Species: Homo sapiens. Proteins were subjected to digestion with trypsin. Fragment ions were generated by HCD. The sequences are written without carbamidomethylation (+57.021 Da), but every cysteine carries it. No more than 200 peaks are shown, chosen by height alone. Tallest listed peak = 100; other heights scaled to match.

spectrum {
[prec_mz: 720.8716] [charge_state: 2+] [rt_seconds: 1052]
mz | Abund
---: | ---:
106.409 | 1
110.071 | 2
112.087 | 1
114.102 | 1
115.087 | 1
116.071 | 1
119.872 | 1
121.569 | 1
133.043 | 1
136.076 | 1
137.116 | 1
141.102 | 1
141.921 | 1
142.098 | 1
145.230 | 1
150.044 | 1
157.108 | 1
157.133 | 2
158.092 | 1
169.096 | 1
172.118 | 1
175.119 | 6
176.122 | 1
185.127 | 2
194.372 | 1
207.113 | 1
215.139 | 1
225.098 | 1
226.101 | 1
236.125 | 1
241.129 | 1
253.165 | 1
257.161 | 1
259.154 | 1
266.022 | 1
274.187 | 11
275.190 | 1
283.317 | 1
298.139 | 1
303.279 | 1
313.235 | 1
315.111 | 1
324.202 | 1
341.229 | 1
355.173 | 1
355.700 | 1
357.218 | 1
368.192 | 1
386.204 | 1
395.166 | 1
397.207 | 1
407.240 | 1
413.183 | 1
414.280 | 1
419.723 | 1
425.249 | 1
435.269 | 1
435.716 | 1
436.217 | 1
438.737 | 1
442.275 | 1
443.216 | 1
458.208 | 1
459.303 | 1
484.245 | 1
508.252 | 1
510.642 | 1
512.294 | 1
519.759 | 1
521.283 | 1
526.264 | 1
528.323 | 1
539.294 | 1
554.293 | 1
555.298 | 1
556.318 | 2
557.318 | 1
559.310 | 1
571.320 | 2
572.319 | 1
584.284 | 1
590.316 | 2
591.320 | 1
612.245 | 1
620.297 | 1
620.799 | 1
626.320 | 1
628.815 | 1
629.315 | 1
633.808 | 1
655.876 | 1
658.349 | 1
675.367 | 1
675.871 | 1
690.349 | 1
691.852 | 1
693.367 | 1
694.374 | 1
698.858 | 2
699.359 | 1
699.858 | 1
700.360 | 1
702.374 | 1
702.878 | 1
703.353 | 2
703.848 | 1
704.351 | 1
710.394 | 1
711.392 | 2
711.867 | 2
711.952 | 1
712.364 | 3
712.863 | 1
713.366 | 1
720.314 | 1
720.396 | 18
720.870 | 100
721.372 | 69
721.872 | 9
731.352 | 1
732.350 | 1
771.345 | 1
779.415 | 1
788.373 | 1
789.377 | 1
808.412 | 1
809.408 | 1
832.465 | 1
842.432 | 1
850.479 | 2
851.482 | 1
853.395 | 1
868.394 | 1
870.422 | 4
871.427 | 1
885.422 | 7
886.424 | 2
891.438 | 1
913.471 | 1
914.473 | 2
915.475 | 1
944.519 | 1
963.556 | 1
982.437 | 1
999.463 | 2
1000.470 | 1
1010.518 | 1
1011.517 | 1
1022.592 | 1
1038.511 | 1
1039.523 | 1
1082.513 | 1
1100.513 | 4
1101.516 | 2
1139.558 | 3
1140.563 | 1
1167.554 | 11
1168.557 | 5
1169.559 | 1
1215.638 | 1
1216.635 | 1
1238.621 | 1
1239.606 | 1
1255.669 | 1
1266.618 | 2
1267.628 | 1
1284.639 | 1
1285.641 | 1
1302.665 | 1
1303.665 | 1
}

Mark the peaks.
175.12 -> y1 +R; 274.19 -> y2 +V; 571.32 -> y5 +PAE; 731.35 -> y6 +C; 788.37 -> y7 +G; 885.42 -> y8 +P; 443.22 -> y8(2+); 999.46 -> y9 +N; 1100.51 -> y10 +T; 628.82 -> y11(2+) +R; 185.13 -> b2 +AL; 341.23 -> b3 +R; 442.28 -> b4 +T; 556.32 -> b5 +N; 710.39 -> b7 +PG; 355.70 -> b7(2+); 870.42 -> b8 +C; 435.72 -> b8(2+); 484.25 -> b9(2+) +P; 1038.51 -> b10 +A; 519.76 -> b10(2+); 1167.55 -> b11 +E; 584.28 -> b11(2+); 1266.62 -> b12 +V; 157.11 -> y1-18; 158.09 -> y1-17; 257.16 -> y2-17; 386.20 -> y3-17; 554.29 -> y5-17; 771.35 -> y7-17; 868.39 -> y8-17; 982.44 -> y9-17; 1082.51 -> y10-18; 620.30 -> y11-17(2+); 324.20 -> b3-17; 425.25 -> b4-17; 539.29 -> b5-17; 693.37 -> b7-17; 853.40 -> b8-17; 157.13 -> a2; 313.24 -> a3; 414.28 -> a4; 528.32 -> a5; 842.43 -> a8; 1010.52 -> a10; 1139.56 -> a11; 1238.62 -> a12; 711.87 -> precursor-18(2+); 712.36 -> precursor-17(2+); 720.87 -> precursor(2+); 141.10 -> int PA-28; 169.10 -> int PA; 298.14 -> int PAE; 315.11 -> int PGC; 397.21 -> int PAEV; 612.25 -> int PGCPAE; 112.09 -> imm(R-17); 133.04 -> imm(C(cam)); 176.12 -> y1 iso1; 275.19 -> y2 iso1; 436.22 -> b8(2+) iso1; 555.30 -> y5-17 iso1; 557.32 -> b5 iso1; 572.32 -> y5 iso1; 620.80 -> y11-17(2+) iso1; 629.32 -> y11(2+) iso1; 712.86 -> precursor-17(2+) iso1; 713.37 -> precursor-17(2+) iso2; 721.37 -> precursor(2+) iso1; 721.87 -> precursor(2+) iso2; 732.35 -> y6 iso1; 789.38 -> y7 iso1; 871.43 -> b8 iso1; 886.42 -> y8 iso1; 1000.47 -> y9 iso1; 1011.52 -> a10 iso1; 1039.52 -> b10 iso1; 1101.52 -> y10 iso1; 1140.56 -> a11 iso1; 1168.56 -> b11 iso1; 1169.56 -> b11 iso2; 1267.63 -> b12 iso1

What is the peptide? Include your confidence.
1) ALRTNPGCPAEVR	99%

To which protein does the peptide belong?
RNA polymerase-associated protein CTR9 homolog (CTR9, Q6PD62), residues 189 to 201.